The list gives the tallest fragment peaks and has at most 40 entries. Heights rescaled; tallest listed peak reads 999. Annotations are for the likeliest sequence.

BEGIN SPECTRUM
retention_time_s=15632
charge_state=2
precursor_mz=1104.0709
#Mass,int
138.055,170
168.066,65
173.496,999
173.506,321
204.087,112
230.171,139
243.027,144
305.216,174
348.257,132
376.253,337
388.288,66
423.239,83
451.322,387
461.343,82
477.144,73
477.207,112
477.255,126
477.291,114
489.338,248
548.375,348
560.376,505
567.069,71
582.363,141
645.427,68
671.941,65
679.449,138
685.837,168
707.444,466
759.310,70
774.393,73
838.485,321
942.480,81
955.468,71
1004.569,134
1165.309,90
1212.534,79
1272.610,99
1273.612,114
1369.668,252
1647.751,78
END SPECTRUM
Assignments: y1 +K[TMTpro] (451.322), y2 +M (582.363), y5 +EED (955.468), y8 +PGY (1272.610), y9 +P (1369.668), b1 +[TMTpro]-A (376.253), b2 +L (489.338), b3 +A (560.376), b4 +F (707.444), b5 +M (838.485), a1 (348.257), a2 (461.343), a4 (679.449), tag ion (305.216), y8 M+1 (1273.612)
ID: [TMTpro]-ALAFMPPGYEEDMK[TMTpro], probability 99%
Modified residues: a TMTpro tag on the N-terminus and a TMTpro tag on K14; Formula: C88[13C]14H157N17[15N]4O28S2; Calculated monoisotopic mass: 2206.1299 Da; Precursor error: -1.2 ppm; Species: Mus musculus; Neutral mass: 2206.127 Da; Peptide ends: one end was not made by the enzyme; Stretches of unproven order: P7-Y9, E10-D12

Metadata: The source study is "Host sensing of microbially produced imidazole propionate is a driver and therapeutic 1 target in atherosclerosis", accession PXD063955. Species of origin: Mus musculus. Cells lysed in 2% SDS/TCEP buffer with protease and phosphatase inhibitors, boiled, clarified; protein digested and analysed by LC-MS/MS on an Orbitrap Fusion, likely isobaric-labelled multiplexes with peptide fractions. enzyme=trypsin. The spectra come from Orbitrap Fusion, and fragmentation was by HCD.